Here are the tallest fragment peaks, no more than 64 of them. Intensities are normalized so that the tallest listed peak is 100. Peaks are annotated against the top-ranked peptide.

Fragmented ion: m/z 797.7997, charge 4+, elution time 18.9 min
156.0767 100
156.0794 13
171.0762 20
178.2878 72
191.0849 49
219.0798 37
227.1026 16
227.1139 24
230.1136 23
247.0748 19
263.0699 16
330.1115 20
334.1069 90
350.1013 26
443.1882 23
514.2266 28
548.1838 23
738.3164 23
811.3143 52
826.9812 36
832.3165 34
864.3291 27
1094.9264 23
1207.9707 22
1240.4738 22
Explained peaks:
* 156.0767 = y1
* 227.1139 = y2
* 443.1882 = y4
* 514.2266 = y5
* 738.3164 = y7
* 832.3165 = y23^3+
* 219.0798 = b2
* 334.1069 = b3
* 548.1838 = b5-H2O
* 191.0849 = a2
* 227.1026 = internal PE
* 230.1136 = internal TQ
* 247.0748 = internal MD
* 263.0699 = internal M[Oxidation]D
Matches: {"SMDMTQPEGEHSAHEGM[Oxidation]EGM[Oxidation]DMSHAESAH": 0.35, "SMDMTQPEGEHSAHEGMEGM[Oxidation]DM[Oxidation]SHAESAH": 0.25, "SMDMTQPEGEHSAHEGM[Oxidation]EGMDM[Oxidation]SHAESAH": 0.20}
Protein match: Cytochrome bo(3) ubiquinol oxidase subunit 2 (cyoA, P0ABJ1); Residues: 287-315

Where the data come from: The sample was obtained from Escherichia coli. The sample: run type: fraction series; strain: K12; material: affinity pull-down eluate from cell lysate; genotype: SPA-tagged yacL; treatment: anti-FLAG pull-down, bait YacL; extract: sulfo-SDA crosslinked tryptic peptides, peptide size exclusion fraction; fraction: SEC fraction 07. Enzyme: trypsin. The measurements were made on Orbitrap Fusion Lumos.